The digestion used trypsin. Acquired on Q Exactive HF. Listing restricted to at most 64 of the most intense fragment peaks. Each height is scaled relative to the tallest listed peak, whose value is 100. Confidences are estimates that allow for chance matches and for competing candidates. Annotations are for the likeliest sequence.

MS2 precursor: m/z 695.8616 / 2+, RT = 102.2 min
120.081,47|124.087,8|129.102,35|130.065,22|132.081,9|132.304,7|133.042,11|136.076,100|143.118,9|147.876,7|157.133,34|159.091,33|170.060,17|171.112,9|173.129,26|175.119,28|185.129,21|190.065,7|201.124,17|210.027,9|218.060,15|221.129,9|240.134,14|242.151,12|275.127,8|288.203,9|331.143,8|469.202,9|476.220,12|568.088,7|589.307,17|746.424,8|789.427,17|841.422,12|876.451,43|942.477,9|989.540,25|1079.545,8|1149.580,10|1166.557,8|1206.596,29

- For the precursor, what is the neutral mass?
  M = (m/z − 1.00728) × 2 = 1389.709 Da.

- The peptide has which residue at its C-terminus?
  R = arginine.

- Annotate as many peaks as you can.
  175.119,y1 +R
476.220,y3 +WD
589.307,y4 +I
789.427,y6 +SL
876.451,y7 +S
989.540,y8 +L
1149.580,y9 +C[Carbamidomethyl]
1206.596,y10 +G
185.129,b2 +AL
242.151,b3 +G
157.133,a2
331.143,int LGC[Carbamidomethyl]
133.042,Imm-C(cam)
159.091,Imm-W

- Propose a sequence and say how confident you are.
  ALGC[Carbamidomethyl]LSSLIWDR
Assignment confidence: 0.99

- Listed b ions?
  b2 and b3.